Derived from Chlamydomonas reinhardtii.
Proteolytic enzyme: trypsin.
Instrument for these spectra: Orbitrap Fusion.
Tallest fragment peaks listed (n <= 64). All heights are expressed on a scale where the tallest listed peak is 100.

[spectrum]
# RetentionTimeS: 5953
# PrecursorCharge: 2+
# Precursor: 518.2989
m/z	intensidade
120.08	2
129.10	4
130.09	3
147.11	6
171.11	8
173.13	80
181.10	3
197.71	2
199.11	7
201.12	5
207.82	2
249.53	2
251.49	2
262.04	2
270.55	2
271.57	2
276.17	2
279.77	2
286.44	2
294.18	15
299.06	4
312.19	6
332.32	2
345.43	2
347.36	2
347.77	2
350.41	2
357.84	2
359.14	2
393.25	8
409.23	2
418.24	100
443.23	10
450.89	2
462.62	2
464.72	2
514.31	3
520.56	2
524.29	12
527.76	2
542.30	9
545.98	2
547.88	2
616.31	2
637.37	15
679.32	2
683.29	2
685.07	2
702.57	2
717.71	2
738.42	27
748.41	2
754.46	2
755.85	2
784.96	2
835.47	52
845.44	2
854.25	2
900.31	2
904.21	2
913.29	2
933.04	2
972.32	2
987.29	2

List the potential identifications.
SIPTIMVFK
Match probability: 99%

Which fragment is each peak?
[(147.11, "y1"), (294.18, "y2"), (393.25, "y3"), (524.29, "y4"), (637.37, "y5"), (738.42, "y6"), (835.47, "y7"), (418.24, "y7++"), (201.12, "b2"), (129.10, "y1-H2O"), (130.09, "y1-NH3"), (276.17, "y2-H2O"), (409.23, "y7-H2O++"), (173.13, "a2"), (171.11, "internal PT-CO"), (181.10, "internal PT-H2O"), (199.11, "internal PT"), (312.19, "internal IPT"), (443.23, "internal PTIM"), (542.30, "internal PTIMV"), (120.08, "imm(F)")]

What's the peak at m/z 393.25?
m/z 393.25 is due to y3, that is, the last 3 residues (VFK), charge 1+.